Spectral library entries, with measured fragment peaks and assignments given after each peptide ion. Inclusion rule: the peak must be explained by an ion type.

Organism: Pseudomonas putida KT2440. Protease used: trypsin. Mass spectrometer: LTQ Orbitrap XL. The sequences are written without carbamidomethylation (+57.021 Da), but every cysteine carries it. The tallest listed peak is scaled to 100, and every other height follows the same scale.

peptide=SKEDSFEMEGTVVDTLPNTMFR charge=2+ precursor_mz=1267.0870
460.204: 9 b4
765.370: 100 y6
823.349: 9 b7
954.386: 5 b8
979.501: 32 y8
1083.431: 19 b9
1094.528: 30 y9
1193.596: 30 y10
1258.083: 33 precursor-18^2
1258.561: 29 precursor-17^2
1292.656: 10 y11
1393.703: 4 y12
1450.735: 60 y13
1554.654: 9 b14
1579.781: 30 y14
1710.829: 29 y15
1768.796: 17 b16
1839.861: 24 y16
How sure: almost certain